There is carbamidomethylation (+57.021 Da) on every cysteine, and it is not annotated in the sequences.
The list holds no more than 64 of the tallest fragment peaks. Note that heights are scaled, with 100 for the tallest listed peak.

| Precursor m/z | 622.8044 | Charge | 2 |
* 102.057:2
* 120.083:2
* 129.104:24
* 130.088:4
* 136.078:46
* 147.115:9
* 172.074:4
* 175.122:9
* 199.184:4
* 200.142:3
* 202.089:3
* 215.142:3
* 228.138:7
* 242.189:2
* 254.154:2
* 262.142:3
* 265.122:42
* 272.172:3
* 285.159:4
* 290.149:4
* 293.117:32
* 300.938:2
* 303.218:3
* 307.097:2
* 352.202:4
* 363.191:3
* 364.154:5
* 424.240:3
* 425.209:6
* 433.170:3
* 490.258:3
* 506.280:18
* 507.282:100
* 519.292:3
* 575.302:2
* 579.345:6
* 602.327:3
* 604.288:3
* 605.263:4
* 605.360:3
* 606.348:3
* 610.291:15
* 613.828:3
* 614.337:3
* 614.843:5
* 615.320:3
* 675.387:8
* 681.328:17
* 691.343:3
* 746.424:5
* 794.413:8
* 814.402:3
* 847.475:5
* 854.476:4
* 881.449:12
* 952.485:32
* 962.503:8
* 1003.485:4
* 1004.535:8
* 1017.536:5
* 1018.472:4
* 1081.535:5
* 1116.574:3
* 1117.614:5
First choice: YEASLAGQYDK, 99%
Elemental formula: C55H81N13O20
Calculated monoisotopic mass: 1243.5721 Da
Precursor error: +17.8 ppm
Protein's organism: Carnobacterium maltaromaticum
Fragment assignments:
147.12 → y1
262.14 → y2
425.21 → y3
610.29 → y5
681.33 → y6
794.41 → y7
881.45 → y8
952.49 → y9
1081.54 → y10
293.12 → b2
364.15 → b3
129.10 → y1-H2O
130.09 → y1-NH3
265.12 → a2
102.06 → Imm-E
136.08 → Imm-Y

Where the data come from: Protein cleavage by trypsin. Recorded with HCD fragmentation (instrument: Q Exactive HF-X).